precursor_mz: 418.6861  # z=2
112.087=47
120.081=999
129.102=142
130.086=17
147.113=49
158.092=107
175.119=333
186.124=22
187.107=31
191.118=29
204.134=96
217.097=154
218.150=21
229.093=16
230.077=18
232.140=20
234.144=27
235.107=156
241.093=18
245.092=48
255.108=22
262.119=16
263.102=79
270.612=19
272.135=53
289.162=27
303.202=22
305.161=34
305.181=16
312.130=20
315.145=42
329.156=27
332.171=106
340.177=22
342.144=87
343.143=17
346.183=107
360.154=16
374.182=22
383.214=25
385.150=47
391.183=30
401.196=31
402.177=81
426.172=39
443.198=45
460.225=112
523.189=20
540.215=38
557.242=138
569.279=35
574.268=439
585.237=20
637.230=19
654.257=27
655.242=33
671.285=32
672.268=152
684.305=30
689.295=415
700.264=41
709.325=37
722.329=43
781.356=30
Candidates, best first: {"FDNNGNR": "99%"}
Mods: none | Elemental formula: C33H49N13O13 | Calculated monoisotopic mass: 835.3573 Da | Bond coverage: 6 of 6 | Taxon: Homo sapiens | Observed mass: 835.358 Da | Order taken from the database: none
Fragment ions: 120.081 (F immonium); 574.268 (y5); 689.295 (y6); 175.119 (y1); 235.107 (a2); 672.268 (y6-NH3); 557.242 (y5-NH3); 460.225 (y4); 346.183 (y3); 158.092 (y1-NH3); 263.102 (b2); 272.135 (y2-NH3); 245.092 (b2-H2O); 112.087 (R-NH3 immonium); 443.198 (y4-NH3); 671.285 (y6-H2O); 289.162 (y2); 329.156 (y3-NH3); 230.077 (int(DN)); 229.093 (int(NN))

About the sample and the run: Sample origin: Homo sapiens. Enzyme: trypsin. Ion dissociation was performed by HCD.